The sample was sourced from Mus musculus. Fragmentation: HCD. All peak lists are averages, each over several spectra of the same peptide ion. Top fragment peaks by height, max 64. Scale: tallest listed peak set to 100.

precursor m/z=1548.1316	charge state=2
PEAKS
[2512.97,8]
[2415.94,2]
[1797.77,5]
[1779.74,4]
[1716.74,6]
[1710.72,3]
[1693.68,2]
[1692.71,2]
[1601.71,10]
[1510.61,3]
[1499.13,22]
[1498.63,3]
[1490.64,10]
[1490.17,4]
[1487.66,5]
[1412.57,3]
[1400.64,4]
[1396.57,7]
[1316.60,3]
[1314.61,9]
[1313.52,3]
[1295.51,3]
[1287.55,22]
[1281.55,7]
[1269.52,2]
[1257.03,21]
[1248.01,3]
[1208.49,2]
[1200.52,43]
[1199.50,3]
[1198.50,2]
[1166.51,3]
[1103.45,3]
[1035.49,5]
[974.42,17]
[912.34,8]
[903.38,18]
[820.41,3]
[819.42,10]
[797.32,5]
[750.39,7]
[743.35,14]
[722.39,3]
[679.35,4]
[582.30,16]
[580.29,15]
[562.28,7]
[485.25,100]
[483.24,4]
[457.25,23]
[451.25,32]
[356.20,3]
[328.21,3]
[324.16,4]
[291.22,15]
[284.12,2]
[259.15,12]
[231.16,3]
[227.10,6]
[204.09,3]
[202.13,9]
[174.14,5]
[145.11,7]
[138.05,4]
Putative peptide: (itraq4)-GGPEPPAS(ph)SEMDDNSLSPEAC(cam)YEC(cam)K(itraq4) - toss-up; alternatively (itraq4)-GGPEPPASS(ph)EMDDNSLSPEAC(cam)YEC(cam)K(itraq4) - toss-up
Too few site-determining ions to place the modification firmly.
From protein: Fibrillin-1 (Fbn1, Q61554); Residues: 2697-2721
Ions assigned (top candidate): y(1)+ = 291.22, y(2)+ = 451.25, y(3)+ = 580.29, y(4)+ = 743.35, y(5)+ = 903.38, y(6)+ = 974.42, y(8)+ = 1200.52, y(9)+ = 1287.55, y(10)+ = 1400.64, y(11)+ = 1487.66, y(12)+ = 1601.71, y(13)+ = 1716.74, b(1)+ = 202.13, b(2)+ = 259.15, b(3)+ = 356.20, b(4)+ = 485.25, b(5)+ = 582.30, b(6)+ = 679.35, b(7)+ = 750.39, y(3)-H2O+ = 562.28, y(20)-H3PO4++ = 1208.49, y(21)-H3PO4++ = 1257.03, b(8)-H3PO4+ = 819.42, b(10)-H3PO4+ = 1035.49, b(12)-H3PO4+ = 1281.55, b(13)-H3PO4+ = 1396.57, b(14)-H3PO4+ = 1510.61, b(17)-H3PO4+ = 1797.77, a(1)+ = 174.14, a(2)+ = 231.16, a(3)+ = 328.21, a(4)+ = 457.25, a(7)+ = 722.39, internal-PE = 227.10, internal-GPE = 284.12, internal-PEP = 324.16, whole tag = 145.11, b(8)-H3PO4+ M+1 = 820.41